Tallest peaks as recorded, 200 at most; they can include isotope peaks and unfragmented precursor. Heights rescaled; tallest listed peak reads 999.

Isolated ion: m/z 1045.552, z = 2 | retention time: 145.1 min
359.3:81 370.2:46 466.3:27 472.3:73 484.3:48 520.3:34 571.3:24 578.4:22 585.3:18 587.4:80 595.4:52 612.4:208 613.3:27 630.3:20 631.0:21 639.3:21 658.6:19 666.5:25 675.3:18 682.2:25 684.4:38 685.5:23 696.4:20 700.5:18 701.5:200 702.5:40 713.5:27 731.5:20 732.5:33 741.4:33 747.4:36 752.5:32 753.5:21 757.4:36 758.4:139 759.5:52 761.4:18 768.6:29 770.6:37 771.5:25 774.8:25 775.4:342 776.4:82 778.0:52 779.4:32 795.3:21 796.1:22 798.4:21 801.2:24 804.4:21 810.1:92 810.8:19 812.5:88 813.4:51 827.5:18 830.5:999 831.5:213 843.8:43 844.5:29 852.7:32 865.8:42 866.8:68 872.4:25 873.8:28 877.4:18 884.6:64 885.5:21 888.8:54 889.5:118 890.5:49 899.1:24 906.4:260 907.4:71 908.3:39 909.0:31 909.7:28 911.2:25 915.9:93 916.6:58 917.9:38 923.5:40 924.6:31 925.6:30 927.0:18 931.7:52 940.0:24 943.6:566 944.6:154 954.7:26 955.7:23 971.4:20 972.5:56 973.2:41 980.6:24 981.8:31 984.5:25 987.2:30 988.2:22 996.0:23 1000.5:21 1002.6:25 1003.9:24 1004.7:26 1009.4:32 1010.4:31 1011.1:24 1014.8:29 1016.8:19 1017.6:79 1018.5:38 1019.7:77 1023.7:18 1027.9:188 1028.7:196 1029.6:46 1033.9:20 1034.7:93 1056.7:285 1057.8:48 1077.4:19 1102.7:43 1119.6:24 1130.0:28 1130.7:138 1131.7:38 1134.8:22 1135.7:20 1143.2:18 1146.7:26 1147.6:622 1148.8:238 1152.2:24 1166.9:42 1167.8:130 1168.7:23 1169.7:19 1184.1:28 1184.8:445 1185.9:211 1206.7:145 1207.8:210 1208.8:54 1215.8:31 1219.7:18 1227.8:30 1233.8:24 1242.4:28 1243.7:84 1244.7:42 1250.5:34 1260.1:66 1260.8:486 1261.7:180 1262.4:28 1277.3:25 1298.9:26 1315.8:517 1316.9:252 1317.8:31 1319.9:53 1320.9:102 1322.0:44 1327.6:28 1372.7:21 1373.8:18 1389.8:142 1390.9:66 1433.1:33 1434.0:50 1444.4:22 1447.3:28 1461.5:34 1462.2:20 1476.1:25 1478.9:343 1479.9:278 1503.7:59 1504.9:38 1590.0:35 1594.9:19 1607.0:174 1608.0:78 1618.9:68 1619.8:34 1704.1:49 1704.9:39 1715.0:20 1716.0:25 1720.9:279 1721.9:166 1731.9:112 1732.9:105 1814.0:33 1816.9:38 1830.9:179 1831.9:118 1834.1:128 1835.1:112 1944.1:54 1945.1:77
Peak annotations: 359.3 [y3] | 587.4 [y5] | 701.5 [y6] | 830.5 [y7] | 943.6 [y8] | 1056.7 [y9] | 1184.8 [y10] | 1315.8 [y11] | 1478.9 [y12] | 1607.0 [y13] | 1720.9 [y14] | 1834.1 [y15] | 370.2 [b3] | 484.3 [b4] | 612.4 [b5] | 775.4 [b6] | 906.4 [b7] | 1034.7 [b8] | 1147.6 [b9] | 1260.8 [b10] | 1389.8 [b11] | 1503.7 [b12] | 1618.9 [b13] | 1731.9 [b14] | 1830.9 [b15] | 812.5 [y7-H2O] | 1167.8 [y10-NH3] | 1945.1 [y16-NH3] | 466.3 [b4-H2O] | 595.4 [b5-NH3] | 757.4 [b6-H2O] | 758.4 [b6-NH3] | 889.5 [b7-NH3] | 1017.6 [b8-NH3] | 1243.7 [b10-NH3] | 1372.7 [b11-NH3] | 1814.0 [b15-NH3] | 747.4 [a6] | 613.3 [b5 13C] | 702.5 [y6 13C] | 759.5 [b6-NH3 13C] | 776.4 [b6 13C] | 831.5 [y7 13C] | 890.5 [b7-NH3 13C] | 907.4 [b7 13C] | 944.6 [y8 13C] | 1018.5 [b8-NH3 13C] | 1057.8 [y9 13C] | 1148.8 [b9 13C] | 1168.7 [y10-NH3 13C] | 1185.9 [y10 13C] | 1244.7 [b10-NH3 13C] | 1261.7 [b10 13C] | 1316.9 [y11 13C] | 1373.8 [b11-NH3 13C] | 1390.9 [b11 13C] | 1479.9 [y12 13C] | 1504.9 [b12 13C] | 1608.0 [y13 13C] | 1619.8 [b13 13C] | 1721.9 [y14 13C] | 1732.9 [b14 13C] | 1831.9 [b15 13C] | 1835.1 [y15 13C]
Ranking: {"[+57.0215]-AQLNQYMQLIENDIVLK": 0.70, "another sequence or form": 0.30}

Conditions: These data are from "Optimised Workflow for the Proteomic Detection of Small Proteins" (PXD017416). The sample comes from Bacillus subtilis subsp. subtilis str. 168. Sample details: strain: 168 trp+; material: cells; extract: trypsin digest; method: LTQ Orbitrap Elite, CID. Protein digestion was performed with trypsin. Peptide fragmentation: CID. MS2 resolution: low (0.5 m/z tolerance).